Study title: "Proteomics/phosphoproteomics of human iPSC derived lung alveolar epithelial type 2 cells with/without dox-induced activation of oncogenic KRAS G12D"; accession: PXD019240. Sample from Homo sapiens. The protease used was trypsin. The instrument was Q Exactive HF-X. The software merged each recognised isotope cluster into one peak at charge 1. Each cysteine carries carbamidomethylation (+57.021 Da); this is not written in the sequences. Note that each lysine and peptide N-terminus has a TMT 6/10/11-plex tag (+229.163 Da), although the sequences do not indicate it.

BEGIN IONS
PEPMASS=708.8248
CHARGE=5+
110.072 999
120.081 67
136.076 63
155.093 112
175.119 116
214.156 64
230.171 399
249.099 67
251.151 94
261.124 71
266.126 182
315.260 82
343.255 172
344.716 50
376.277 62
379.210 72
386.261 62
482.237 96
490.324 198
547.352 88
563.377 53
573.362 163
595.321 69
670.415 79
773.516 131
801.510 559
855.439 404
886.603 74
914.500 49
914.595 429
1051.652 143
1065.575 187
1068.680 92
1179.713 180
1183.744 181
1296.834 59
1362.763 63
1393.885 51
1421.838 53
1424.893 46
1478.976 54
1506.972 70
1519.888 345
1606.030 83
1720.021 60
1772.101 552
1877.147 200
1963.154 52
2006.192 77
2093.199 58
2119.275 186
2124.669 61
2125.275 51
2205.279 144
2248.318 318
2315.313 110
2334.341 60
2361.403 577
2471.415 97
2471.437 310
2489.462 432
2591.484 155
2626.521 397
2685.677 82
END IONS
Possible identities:
#1 IFTPLLHQIELEKPKPIPYIYGSR (confidence 0.99)
Elemental formula: C161[13C]12H274N35[15N]3O40 | Calculated monoisotopic mass: 3539.0888 Da | Precursor mass error: -0.3 ppm | Backbone bonds with an ion: 16 of 23 | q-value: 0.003 | Protein's organism: Homo sapiens | Precursor neutral mass: 3539.088 Da
Marked peaks:
110.072 → Imm-H
120.081 → Imm-F
136.076 → Imm-Y
175.119 → y1
230.171 → whole tag
251.151 → int LH
261.124 → int PY
266.126 → int HQ
315.260 → a1
343.255 → b1
379.210 → int LHQ
482.237 → y4
490.324 → b2
563.377 → a3
573.362 → b3-H2O
595.321 → y5
670.415 → b4-H2O
773.516 → a5
801.510 → b5
855.439 → y7
886.603 → a6
914.595 → b6
1051.652 → b7
1065.575 → y9
1179.713 → b8
1421.838 → b10
1519.888 → y11
1877.147 → y12
2006.192 → y13
2119.275 → y14
2248.318 → y15
2361.403 → y16
2471.437 → y17-H2O
2489.462 → y17
2626.521 → y18
2685.677 → b17